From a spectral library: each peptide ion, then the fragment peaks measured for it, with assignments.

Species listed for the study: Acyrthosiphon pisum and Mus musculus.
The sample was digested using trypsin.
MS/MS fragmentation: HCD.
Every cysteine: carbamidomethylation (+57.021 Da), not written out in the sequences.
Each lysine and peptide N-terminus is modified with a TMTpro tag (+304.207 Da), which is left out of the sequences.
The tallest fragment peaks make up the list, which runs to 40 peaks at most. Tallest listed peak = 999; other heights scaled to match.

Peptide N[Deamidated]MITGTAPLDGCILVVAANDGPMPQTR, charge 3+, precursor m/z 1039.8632
<pre>
MZ=110.071, relInt=112
MZ=120.081, relInt=99
MZ=136.076, relInt=72
MZ=175.119, relInt=154, ann=y(1)
MZ=183.149, relInt=111
MZ=229.155, relInt=79
MZ=230.170, relInt=74
MZ=326.171, relInt=277, ann=internal PLD
MZ=383.193, relInt=90, ann=internal PLDG
MZ=400.219, relInt=161
MZ=420.242, relInt=201, ann=b(1)
MZ=451.320, relInt=224
MZ=452.214, relInt=139
MZ=484.252, relInt=82, ann=y(4)-NH3
MZ=488.759, relInt=105
MZ=501.278, relInt=269, ann=y(4)
MZ=515.228, relInt=76
MZ=543.223, relInt=108, ann=internal PLDGC
MZ=551.282, relInt=91, ann=b(2)
MZ=612.383, relInt=94
MZ=664.367, relInt=186, ann=b(3)
MZ=729.371, relInt=89, ann=y(6)
MZ=764.484, relInt=80
MZ=765.416, relInt=95, ann=b(4)
MZ=786.393, relInt=591, ann=y(7)
MZ=905.473, relInt=74, ann=b(6)-H2O
MZ=923.483, relInt=231, ann=b(6)
MZ=976.511, relInt=163, ann=b(7)-H2O
MZ=994.521, relInt=999, ann=b(7)
MZ=1015.463, relInt=127, ann=y(9)
MZ=1037.600, relInt=72
MZ=1081.638, relInt=93
MZ=1086.500, relInt=218, ann=y(10)
MZ=1157.538, relInt=255, ann=y(11)
MZ=1195.667, relInt=134
MZ=1256.606, relInt=239, ann=y(12)
MZ=1355.676, relInt=109, ann=y(13)
MZ=1356.677, relInt=132, ann=y(13) isotope
MZ=1468.766, relInt=78, ann=y(14)
MZ=1469.762, relInt=113, ann=y(14) isotope
</pre>
Assignment confidence: 0.99